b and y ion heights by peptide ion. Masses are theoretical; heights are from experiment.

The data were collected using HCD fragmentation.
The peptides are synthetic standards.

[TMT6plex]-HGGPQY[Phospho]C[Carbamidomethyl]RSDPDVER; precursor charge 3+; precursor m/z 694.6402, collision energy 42
175.12 54 y1
184.12 2 b1^2+
212.63 1 b2^2+
241.14 3 b3^2+
289.67 1 b4^2+
304.16 5 y2
353.70 8 b5^2+
367.23 15 b1
403.23 60 y3
424.25 7 b2
475.21 4 b6^2+
481.27 23 b3
518.26 3 y4
615.31 100 y5
633.28 2 b8^2+
676.79 2 b9^2+
706.38 6 b5
730.34 2 y6
734.31 20 b10^2+
817.37 5 y7
829.84 1 y13^2+
840.35 8 b12^2+
858.35 4 y14^2+
949.41 2 b6
954.40 2 b14^2+

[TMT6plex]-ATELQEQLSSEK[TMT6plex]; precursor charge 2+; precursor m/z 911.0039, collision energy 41
301.21 46 b1
376.28 45 y1
402.26 35 b2
505.32 17 y2
531.30 100 b3
592.35 24 y3
644.38 46 b4
679.38 34 y4
772.44 38 b5
792.47 19 y5
901.48 38 b6
920.53 11 y6
1029.54 26 b7
1049.57 10 y7
1142.63 8 b8
1177.63 4 y8
1229.66 3 b9
1290.71 3 y9
1445.73 2 b11
1520.80 2 y11

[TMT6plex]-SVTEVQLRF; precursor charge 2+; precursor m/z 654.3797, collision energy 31
166.09 4 y1
317.20 20 b1
322.19 5 y2
416.27 19 b2
435.27 5 y3
517.32 11 b3
563.33 6 y4
571.84 80 b8^2+
646.36 100 b4
662.40 42 y5
745.43 49 b5
791.44 7 y6
873.49 56 b6
892.49 25 y7
986.57 16 b7
991.56 22 y8

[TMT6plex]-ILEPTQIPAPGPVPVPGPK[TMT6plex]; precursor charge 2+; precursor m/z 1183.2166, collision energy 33
343.25 12 b1
376.28 2 y1
456.34 12 b2
473.33 13 y2
530.35 5 y3
585.38 38 b3
587.36 3 y10^2+
627.40 100 y4
671.41 1 y12^2+
682.43 2 b4
726.47 2 y5
783.48 5 b5
823.52 26 y6
911.54 34 b6
1019.65 3 y8
1024.62 32 b7
1076.67 2 y9
1121.68 2 b8
1173.72 17 y10
1192.71 11 b9
1244.76 2 y11
1341.81 12 y12
1346.79 2 b11
1542.91 2 b13
1739.03 1 b15
1781.05 1 y16

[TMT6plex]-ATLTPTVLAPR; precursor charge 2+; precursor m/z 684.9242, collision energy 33
175.12 20 y1
272.17 39 y2
301.21 77 b1
343.21 13 y3
402.26 48 b2
456.29 11 y4
515.34 48 b3
616.39 100 b4
753.46 83 y7
814.49 30 b6
854.51 42 y8
913.56 47 b7
967.59 31 y9
1026.64 36 b8
1068.64 70 y10
1097.68 40 b9

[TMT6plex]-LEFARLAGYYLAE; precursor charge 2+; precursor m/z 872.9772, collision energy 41
148.06 54 y1
219.10 54 y2
332.18 4 y3
343.25 68 b1
472.30 100 b2
480.30 9 b6^2+
515.82 8 b7^2+
544.33 34 b8^2+
619.37 59 b3
625.86 60 b9^2+
690.40 47 b4
707.39 68 b10^2+
763.93 25 b11^2+
846.50 10 b5
1055.55 9 y9
1087.65 13 b8
1126.59 7 y10
1250.71 16 b9
1273.66 23 y11
1402.70 10 y12
1413.77 10 b10

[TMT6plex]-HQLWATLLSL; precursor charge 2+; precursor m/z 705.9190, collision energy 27
132.10 2 y1
219.13 21 y2
332.22 9 y3
367.23 4 b1
433.25 27 b5^2+
445.30 2 y4
483.77 100 b6^2+
495.29 4 b2
540.31 70 b7^2+
546.35 2 y5
596.86 32 b8^2+
608.37 11 b3
640.37 29 b9^2+
794.45 11 b4
865.49 16 b5
966.54 16 b6
1079.62 20 b7
1192.70 11 b8

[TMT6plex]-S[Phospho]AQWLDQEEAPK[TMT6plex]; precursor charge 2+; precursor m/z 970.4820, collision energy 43
376.28 27 y1
397.17 13 b1
468.21 2 b2
473.33 100 y2
544.37 20 y3
596.26 7 b3
673.41 7 y4
782.34 3 b4
802.45 3 y5
930.51 12 y6
1010.45 1 b6
1045.54 3 y7
1158.62 1 y8

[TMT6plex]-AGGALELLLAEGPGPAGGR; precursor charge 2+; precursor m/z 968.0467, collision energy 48
175.12 22 y1
232.14 3 y2
289.16 8 y3
301.21 31 b1
358.23 19 b2
415.25 44 b3
457.25 12 y5
486.29 68 b4
514.27 5 y6
599.37 38 b5
611.33 13 y7
668.35 50 y8
728.41 100 b6
797.39 4 y9
841.50 42 b7
868.43 5 y10
954.58 16 b8
981.51 7 y11
1067.67 3 b9
1094.60 3 y12
1207.68 3 y13

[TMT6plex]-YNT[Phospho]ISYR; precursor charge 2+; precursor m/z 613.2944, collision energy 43
175.12 100 y1
393.23 41 b1
425.21 22 y3
507.28 36 b2
538.30 25 y4

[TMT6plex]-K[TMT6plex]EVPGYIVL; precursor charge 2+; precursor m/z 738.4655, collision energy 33
231.17 7 y2
456.80 2 b4^2+
485.31 9 b5^2+
566.84 86 b6^2+
587.43 2 b1
623.38 100 b7^2+
661.39 5 y6
672.92 56 b8^2+
716.47 5 b2
815.54 13 b3
969.61 2 b5
1132.68 9 b6
1245.76 7 b7

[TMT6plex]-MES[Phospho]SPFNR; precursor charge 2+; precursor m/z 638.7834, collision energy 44
175.12 100 y1
289.16 12 y2
361.21 46 b1
436.23 4 y3
490.25 33 b2
533.28 32 y4
620.32 18 y5